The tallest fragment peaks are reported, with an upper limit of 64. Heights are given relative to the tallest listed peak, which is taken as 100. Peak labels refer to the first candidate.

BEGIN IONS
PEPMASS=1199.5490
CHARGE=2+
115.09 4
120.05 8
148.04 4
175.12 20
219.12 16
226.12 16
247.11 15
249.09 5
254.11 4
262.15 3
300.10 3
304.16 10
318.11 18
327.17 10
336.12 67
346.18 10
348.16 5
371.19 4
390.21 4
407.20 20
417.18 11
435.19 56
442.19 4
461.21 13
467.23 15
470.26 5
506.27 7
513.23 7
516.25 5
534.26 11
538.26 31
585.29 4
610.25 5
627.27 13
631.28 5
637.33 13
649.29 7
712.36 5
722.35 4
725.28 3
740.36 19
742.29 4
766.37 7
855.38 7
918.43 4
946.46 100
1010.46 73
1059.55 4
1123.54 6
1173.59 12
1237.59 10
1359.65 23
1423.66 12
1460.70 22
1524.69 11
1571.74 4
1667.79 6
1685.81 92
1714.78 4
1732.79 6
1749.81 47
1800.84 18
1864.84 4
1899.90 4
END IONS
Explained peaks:
m/z 175.12: y1 +R
m/z 304.16: y2 +E
m/z 467.23: y3 +Y
m/z 538.26: y4 +A
m/z 637.33: y5 +V
m/z 766.37: y6 +E
m/z 1010.46: y8 +PM[Oxidation]
m/z 1123.54: y9 +I
m/z 1237.59: y10 +N
m/z 1423.66: y12 +GE
m/z 1524.69: y13 +T
m/z 1749.81: y15 +PQ
m/z 1864.84: y16 +D
m/z 336.12: b3 +STM[Oxidation]
m/z 435.19: b4 +V
m/z 534.26: b5 +V
m/z 649.29: b6 +D
m/z 946.46: y8-64
m/z 1059.55: y9-64
m/z 1173.59: y10-64
m/z 1359.65: y12-64
m/z 1460.70: y13-64
m/z 1685.81: y15-64
m/z 1732.79: y15-17
m/z 1800.84: y16-64
m/z 1899.90: y17-64
m/z 318.11: b3-18
m/z 371.19: b4-64
m/z 417.18: b4-18
m/z 470.26: b5-64
m/z 516.25: b5-18
m/z 585.29: b6-64
m/z 631.28: b6-18
m/z 407.20: a4
m/z 506.27: a5
m/z 219.12: internal M[Oxidation]V-28
m/z 226.12: internal PQ
m/z 247.11: internal M[Oxidation]V
m/z 249.09: internal TM[Oxidation]
m/z 327.17: internal PQT
m/z 346.18: internal M[Oxidation]VV
m/z 348.16: internal TM[Oxidation]V
m/z 442.19: internal DPQT
m/z 461.21: internal M[Oxidation]VVD
m/z 513.23: internal PQTGE
m/z 627.27: internal PQTGEN
Candidate sequences:
1. STM[Oxidation]VVDPQTGENIPM[Oxidation]EVAYER (prob. 99%)
Modified residues: oxidation on M3 and oxidation on M15 | Precursor mass error: +0.3 ppm | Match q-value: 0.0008

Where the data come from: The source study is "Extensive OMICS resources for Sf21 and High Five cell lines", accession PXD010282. Organisms in this study: Spodoptera frugiperda and Trichoplusia ni. The digest was prepared with trypsin. These are deconvoluted peaks, so an ion of higher charge, the precursor included, can appear at its 1+ m/z.